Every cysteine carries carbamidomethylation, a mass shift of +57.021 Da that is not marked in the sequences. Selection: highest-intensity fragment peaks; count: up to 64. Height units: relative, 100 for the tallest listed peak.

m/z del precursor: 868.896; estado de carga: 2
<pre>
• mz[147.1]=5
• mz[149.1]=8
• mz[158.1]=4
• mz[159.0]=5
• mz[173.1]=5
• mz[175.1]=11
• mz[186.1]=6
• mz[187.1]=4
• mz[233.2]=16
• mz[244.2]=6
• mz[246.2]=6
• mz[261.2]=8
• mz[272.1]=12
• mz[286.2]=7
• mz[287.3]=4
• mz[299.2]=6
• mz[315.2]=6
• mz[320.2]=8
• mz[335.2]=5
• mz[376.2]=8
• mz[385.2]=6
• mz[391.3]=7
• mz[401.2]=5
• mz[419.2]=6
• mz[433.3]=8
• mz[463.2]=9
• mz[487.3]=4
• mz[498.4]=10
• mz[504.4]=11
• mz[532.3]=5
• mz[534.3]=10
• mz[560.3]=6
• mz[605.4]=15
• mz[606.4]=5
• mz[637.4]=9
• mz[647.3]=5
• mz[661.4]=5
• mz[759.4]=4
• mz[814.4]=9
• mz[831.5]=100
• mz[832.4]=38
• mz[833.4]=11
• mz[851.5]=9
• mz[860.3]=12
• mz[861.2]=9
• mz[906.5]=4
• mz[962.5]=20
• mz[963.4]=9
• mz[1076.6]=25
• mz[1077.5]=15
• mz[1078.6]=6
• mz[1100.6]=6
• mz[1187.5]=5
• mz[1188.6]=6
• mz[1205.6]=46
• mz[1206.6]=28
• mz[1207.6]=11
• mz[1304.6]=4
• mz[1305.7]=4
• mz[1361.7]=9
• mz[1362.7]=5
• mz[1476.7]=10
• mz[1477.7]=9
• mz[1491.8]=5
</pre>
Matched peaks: 175.1 -> y1, 335.2 -> y2, 463.2 -> y3, 534.3 -> y4, 605.4 -> y5, 831.5 -> y7, 962.5 -> y8, 1076.6 -> y9, 1205.6 -> y10, 1304.6 -> y11, 1361.7 -> y12, 1476.7 -> y13, 261.2 -> b2, 376.2 -> b3, 433.3 -> b4, 532.3 -> b5, 661.4 -> b6, 906.5 -> b8, 158.1 -> y1-NH3, 814.4 -> y7-NH3, 1187.5 -> y10-H2O, 1188.6 -> y10-NH3, 244.2 -> b2-NH3, 233.2 -> a2, 504.4 -> a5, 606.4 -> y5 isotope, 832.4 -> y7 isotope, 963.4 -> y8 isotope, 1077.5 -> y9 isotope, 1206.6 -> y10 isotope, 1305.7 -> y11 isotope, 1362.7 -> y12 isotope, 1477.7 -> y13 isotope
Ranked matches:
  LFDGVENMPEAAQCR (prob. 99%)
Modified residues: only the fixed ones | Chemical formula: C72H113N21O25S2 | Bond coverage: 12 of 14 | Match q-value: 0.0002

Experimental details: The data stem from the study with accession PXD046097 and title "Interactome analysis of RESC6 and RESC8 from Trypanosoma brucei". The material is from Trypanosoma brucei. Sample conditions: strain: procyclic form 29-13; material: mitochondrial extract; extract: streptavidin pulldown of biotinylated proteins; genotype: RESC6-TurboID, RESC14 RNAi. Proteolysis was carried out with trypsin. Precursors were fragmented using HCD; instrument: Orbitrap Fusion Lumos. The fragment scans are low resolution (about ±0.5 m/z).